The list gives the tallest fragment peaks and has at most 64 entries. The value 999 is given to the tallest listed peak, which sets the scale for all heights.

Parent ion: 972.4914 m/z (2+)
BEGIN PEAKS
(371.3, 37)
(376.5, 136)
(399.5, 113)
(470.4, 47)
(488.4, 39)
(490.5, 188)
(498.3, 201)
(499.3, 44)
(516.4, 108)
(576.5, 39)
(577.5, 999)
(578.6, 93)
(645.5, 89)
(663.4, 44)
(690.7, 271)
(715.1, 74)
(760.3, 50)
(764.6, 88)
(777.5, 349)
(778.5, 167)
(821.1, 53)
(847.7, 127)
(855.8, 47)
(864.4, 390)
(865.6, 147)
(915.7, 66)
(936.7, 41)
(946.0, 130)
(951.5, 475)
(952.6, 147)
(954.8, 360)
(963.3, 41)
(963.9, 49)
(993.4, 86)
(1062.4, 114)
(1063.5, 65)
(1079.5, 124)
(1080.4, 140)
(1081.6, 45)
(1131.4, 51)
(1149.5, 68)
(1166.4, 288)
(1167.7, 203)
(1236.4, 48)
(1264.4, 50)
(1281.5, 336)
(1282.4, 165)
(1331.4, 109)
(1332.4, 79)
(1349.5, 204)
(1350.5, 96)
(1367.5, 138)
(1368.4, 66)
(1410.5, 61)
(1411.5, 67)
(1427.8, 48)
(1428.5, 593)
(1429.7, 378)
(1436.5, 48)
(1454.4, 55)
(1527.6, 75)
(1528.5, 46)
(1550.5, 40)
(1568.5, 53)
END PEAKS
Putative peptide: ESSLVFDSQSSSISNK[+229.1629] (high)
Mods: a TMT 6/10/11-plex tag on K16 | Theoretical neutral mass: 1942.9687 Da | Precursor mass error: -0.2 ppm | Explained intensity: 74% | Bond coverage: 13 of 15 | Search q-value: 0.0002 | Protein: Aminopeptidase N (Anpep, P97449) | Organism: Mus musculus | Order not shown by the fragments: E1-S3
Annotation:
y1: 376.5
a5: 488.4
y2: 490.5
b5-H2O: 498.3
b5-H2O isotope: 499.3
b5: 516.4
y3: 577.5
y3 isotope: 578.6
b6-H2O: 645.5
b6: 663.4
y4: 690.7
y11++: 715.1
b7-H2O: 760.3
y12++: 764.6
y5: 777.5
y13++: 821.1
y6: 864.4
y6 isotope: 865.6
y7: 951.5
y7 isotope: 952.6
b9: 993.4
b10-H2O or y8-NH3: 1062.4
y8: 1079.5
b10: 1080.4
b10 isotope: 1081.6
y9: 1166.4
b12-H2O: 1236.4
y10: 1281.5
y10 isotope: 1282.4
b13-H2O: 1349.5
b13-H2O isotope: 1350.5
b13: 1367.5
b13 isotope: 1368.4
y11: 1428.5
y11 isotope: 1429.7

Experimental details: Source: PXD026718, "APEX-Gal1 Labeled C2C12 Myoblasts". The biological material was derived from Mus musculus. Sample details: strain: C2C12; material: myoblast cells; treatment: APEX-galectin-1 proximity labeling; extract: streptavidin enrichment of biotinylated proteins. Proteolytic enzyme: trypsin. Fragmentation by CID; spectra measured on Orbitrap Fusion. MS2 resolution: low (0.5 m/z tolerance).